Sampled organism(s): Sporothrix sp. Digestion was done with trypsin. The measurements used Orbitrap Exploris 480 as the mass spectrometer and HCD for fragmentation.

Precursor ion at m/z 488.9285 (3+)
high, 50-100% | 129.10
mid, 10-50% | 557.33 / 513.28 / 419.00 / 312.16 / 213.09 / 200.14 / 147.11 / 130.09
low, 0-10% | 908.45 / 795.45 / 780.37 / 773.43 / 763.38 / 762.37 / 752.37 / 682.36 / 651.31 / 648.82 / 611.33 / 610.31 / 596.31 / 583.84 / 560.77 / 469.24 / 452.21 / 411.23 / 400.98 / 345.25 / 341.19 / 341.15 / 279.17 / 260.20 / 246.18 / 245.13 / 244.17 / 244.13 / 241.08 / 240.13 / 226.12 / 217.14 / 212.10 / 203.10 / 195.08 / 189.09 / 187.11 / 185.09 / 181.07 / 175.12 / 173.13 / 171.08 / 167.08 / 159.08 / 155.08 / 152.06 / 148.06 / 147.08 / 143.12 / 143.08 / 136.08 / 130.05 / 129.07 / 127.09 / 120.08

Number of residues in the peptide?
Residue count: 13.

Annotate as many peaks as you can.
y1 (147.11), y2 (246.18), y3 (345.25), y3++ (173.13), y5 (557.33), y5++ (279.17), y9++ (513.28), b2 (241.08), b6 (651.31), b8 (908.45), b10++ (560.77), b11++ (610.31), y1-H2O (129.10), y1-NH3 (130.09), a2 (213.09), int(PDV) (312.16), int(PNE) (341.15), int(PDVV) (411.23), int(KPNE) (469.24)

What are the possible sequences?
[Gln->pyro-Glu]-QEAKPNEKPDVVK (0.99)